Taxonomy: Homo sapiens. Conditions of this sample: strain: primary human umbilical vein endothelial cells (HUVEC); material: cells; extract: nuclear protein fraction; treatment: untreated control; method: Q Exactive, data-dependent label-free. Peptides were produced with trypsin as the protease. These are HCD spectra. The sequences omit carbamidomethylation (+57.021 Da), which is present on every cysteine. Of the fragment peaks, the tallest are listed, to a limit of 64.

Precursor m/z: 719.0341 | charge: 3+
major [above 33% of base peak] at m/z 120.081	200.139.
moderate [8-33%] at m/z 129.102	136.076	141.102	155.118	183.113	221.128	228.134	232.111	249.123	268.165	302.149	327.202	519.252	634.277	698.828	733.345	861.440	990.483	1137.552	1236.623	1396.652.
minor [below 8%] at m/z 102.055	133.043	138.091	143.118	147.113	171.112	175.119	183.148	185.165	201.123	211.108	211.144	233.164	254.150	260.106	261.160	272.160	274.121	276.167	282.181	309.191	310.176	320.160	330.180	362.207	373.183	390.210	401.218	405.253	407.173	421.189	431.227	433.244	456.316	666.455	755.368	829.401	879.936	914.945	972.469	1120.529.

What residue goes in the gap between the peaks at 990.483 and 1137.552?
The gap equals 147.069 and corresponds to phenylalanine (F), which has a residue mass of 147.068.

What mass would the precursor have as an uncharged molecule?
2154.080 Da = 3 × (m/z − 1.00728).

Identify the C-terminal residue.
Arginine [R].

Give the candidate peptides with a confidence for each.
NLVATFICVFEKVDENTR
Confidence: confident

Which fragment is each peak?
102.055 immonium E | 120.081 immonium F | 133.043 immonium C(cam) | 143.118 VA-CO internal | 171.112 VA internal | 175.119 y1 | 200.139 a2 | 211.108 b2-NH3 | 221.128 TF-CO internal | 228.134 b2 | 232.111 CV-CO internal | 233.164 FI-CO internal | 249.123 TF internal | 254.150 VAT-H2O internal | 260.106 CV internal | 261.160 FI internal | 272.160 VAT internal | 274.121 IC internal | 276.167 y2 | 302.149 ATF-H2O internal | 309.191 b3-H2O | 310.176 b3-NH3 | 320.160 ATF internal | 327.202 b3 | 362.207 TFI internal | 373.183 y3-NH3 | 390.210 y3 | 407.173 CVF internal | 421.189 FIC internal | 431.227 y7^2 | 433.244 ATFI internal | 519.252 y4 | 634.277 y5 | 698.828 y11^2 | 733.345 y6 | 755.368 y12^2 | 861.440 y7 | 914.945 y15^2 | 972.469 y8-H2O | 990.483 y8 | 1120.529 y9-NH3 | 1137.552 y9 | 1236.623 y10 | 1396.652 y11

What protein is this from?
Pre-mRNA cleavage complex 2 protein Pcf11 (PCF11, O94913), residues 95 to 112.

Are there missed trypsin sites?
Missed after K12; count 1.

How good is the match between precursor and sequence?
The calculated m/z is 719.0333, so the error is +1.2 ppm.

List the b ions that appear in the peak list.
b2 and b3.